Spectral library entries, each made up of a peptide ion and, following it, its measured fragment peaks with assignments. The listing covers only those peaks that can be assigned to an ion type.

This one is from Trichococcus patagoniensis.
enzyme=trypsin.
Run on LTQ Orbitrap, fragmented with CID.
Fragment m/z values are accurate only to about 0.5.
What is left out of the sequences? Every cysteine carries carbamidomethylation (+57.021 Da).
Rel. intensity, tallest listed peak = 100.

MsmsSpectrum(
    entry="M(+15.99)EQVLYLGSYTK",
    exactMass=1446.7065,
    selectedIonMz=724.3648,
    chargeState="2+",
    data=[(276.95,8,"b2"),(476.27,6,"a4"),(503.99,28,"b4"),(555.14,26,"y5"),(617.45,13,"b5"),(650.37,7,"y6-18"),(668.43,29,"y6"),(780.46,9,"b6"),(831.50,29,"y7"),(944.09,100,"y8"),(1171.55,17,"y10")]
)
Certainty: 0.99

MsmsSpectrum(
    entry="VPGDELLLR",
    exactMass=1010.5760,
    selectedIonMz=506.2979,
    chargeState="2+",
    data=[(270.22,3,"y2-18"),(456.75,100,"y8^2+"),(497.02,10,"precursor-18^2+"),(643.24,4,"y5"),(758.40,3,"y6"),(815.24,17,"y7"),(912.40,10,"y8")]
)
Certainty: 0.98

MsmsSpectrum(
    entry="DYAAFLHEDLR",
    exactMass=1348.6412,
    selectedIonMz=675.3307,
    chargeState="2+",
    data=[(250.96,8,"a2"),(278.79,5,"b2"),(288.29,37,"y2"),(349.68,11,"b3"),(536.19,9,"y9^2+"),(567.93,5,"b5"),(617.73,19,"y10^2+"),(666.47,9,"precursor-18^2+"),(669.37,7,"y5"),(782.24,19,"y6"),(818.09,5,"b7"),(929.41,18,"y7"),(947.24,7,"b8"),(1000.42,10,"y8"),(1062.23,100,"b9"),(1063.27,4,"b9 isotope"),(1071.44,5,"y9")]
)
Certainty: 0.99